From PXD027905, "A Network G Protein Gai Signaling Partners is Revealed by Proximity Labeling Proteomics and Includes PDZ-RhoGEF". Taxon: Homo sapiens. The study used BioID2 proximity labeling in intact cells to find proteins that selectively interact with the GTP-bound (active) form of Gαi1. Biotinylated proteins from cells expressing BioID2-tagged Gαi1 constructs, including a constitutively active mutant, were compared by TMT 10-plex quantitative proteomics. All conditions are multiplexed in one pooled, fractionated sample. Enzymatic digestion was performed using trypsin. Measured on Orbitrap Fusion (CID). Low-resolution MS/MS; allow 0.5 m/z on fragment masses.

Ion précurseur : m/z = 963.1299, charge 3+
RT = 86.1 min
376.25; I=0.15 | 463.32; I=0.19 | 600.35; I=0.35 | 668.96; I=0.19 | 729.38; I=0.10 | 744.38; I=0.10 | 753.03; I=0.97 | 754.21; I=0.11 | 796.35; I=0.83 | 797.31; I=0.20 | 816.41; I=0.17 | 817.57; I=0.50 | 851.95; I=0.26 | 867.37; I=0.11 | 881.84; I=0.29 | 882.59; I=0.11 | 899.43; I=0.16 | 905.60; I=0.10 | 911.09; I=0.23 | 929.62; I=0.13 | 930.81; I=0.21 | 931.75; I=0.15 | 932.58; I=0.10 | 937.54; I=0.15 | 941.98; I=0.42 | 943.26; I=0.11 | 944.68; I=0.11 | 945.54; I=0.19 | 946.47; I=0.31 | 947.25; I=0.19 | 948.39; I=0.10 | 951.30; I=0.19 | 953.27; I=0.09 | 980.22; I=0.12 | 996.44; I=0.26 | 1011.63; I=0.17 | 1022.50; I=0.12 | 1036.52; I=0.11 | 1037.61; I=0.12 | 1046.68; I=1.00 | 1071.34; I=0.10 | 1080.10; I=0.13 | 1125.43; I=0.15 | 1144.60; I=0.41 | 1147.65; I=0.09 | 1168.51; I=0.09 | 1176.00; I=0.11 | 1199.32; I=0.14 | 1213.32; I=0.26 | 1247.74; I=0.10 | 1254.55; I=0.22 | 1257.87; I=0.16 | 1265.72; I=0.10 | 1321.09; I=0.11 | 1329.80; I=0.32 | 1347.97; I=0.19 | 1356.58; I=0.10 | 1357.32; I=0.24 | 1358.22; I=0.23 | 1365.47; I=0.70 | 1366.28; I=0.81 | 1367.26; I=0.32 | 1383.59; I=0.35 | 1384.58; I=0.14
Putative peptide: (tmt)-GSYGSDAEEEEYRQQLSEHSK(tmt) [secure, 99%]
PTMs: a TMT 6/10/11-plex tag on the N-terminus and a TMT 6/10/11-plex tag on K21
Elemental formula: C116[13C]8H189N31[15N]2O46
Cleavages seen: 16 of 20
Peak labels: 376.25 y1, 463.32 y2, 600.35 y3, 729.38 y4, 753.03 y10(2+), 796.35 b6, 797.31 b6+i, 816.41 y5, 817.57 y11(2+), 851.95 b13(2+), 867.37 b7, 881.84 y12(2+), 929.62 y6, 946.47 y13(2+), 980.22 b15(2+), 996.44 b8, 1036.52 b16(2+), 1046.68 y15(2+), 1080.10 b17(2+), 1125.43 b9, 1144.60 b18(2+), 1147.65 y17(2+), 1176.00 y18(2+), 1213.32 b19(2+), 1247.74 b20-H2O(2+), 1254.55 b10, 1257.87 y19(2+), 1383.59 b11, 1384.58 b11+i